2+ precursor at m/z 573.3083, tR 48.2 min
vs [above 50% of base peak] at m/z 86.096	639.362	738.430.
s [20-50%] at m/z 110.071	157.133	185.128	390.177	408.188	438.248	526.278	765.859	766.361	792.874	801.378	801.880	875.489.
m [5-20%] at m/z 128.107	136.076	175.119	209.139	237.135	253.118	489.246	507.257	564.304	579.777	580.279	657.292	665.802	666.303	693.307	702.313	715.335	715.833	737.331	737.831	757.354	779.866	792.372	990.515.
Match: [Acetyl]-IDHVLGFFR, probability 0.80; something else, probability 0.20
Ion assignments:
175.119,y1
526.278,y4
639.362,y5
738.430,y6
875.489,y7
438.248,y7++
990.515,y8
408.188,b3
507.257,b4
253.118,b2-H2O
390.177,b3-H2O
489.246,b4-H2O
128.107,a1
564.304,precursor-H2O++
209.139,int(HV-CO)
237.135,int(HV)
86.096,L/I immonium
110.071,H immonium

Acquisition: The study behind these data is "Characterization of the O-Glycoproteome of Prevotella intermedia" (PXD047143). Organism of origin: Prevotella intermedia ATCC 25611 = DSM 20706. The protease used was trypsin. The data come from Orbitrap Fusion Lumos.